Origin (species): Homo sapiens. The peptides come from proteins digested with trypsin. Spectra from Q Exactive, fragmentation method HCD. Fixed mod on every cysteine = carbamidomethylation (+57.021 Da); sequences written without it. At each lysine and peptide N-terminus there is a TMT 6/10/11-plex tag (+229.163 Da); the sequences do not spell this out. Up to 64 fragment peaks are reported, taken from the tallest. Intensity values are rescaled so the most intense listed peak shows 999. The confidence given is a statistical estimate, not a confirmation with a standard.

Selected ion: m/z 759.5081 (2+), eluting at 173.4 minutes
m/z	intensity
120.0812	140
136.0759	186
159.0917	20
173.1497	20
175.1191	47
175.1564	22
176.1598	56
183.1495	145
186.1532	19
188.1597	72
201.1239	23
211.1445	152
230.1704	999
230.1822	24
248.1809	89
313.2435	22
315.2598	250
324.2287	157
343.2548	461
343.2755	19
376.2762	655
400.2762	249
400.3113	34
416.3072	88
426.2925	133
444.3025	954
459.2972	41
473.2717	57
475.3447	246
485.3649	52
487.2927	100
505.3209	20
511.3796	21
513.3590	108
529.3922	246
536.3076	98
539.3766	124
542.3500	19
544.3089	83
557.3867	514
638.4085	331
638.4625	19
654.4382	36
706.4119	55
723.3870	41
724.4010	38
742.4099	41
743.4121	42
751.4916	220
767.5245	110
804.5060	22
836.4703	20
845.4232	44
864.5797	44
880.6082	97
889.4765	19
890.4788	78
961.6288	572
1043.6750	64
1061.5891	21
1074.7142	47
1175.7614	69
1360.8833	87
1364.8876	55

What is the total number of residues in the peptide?
Length: 9 residues.

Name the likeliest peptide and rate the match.
- LTIPILYVK (0.99)

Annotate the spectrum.
230.1704 whole tag
444.3025 b2
376.2762 y1
961.6288 y6
557.3867 b3
343.2548 b1
638.4085 y3
315.2598 a1
529.3922 a3
475.3447 y2
751.4916 y4
136.0759 immonium Y
324.2287 internal IPI
211.1445 internal IP
183.1495 internal IP-28
426.2925 b2-18
539.3766 b3-18
767.5245 b5
487.2927 internal PILY
880.6082 b6
416.3072 a2
1175.7614 y8
1043.6750 b7
1074.7142 y7
864.5797 y5
654.4382 b4

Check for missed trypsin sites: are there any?
None were missed.

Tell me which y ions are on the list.
y1, y2, y3, y4, y5, y6, y7 and y8.

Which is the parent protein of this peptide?
Glycogen synthase kinase-3 alpha (GSK3A, P49840), residues 214 to 222.

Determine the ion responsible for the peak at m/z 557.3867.
That peak, m/z 557.3867, is b3: the first 3 residues (LTI), charge 1+.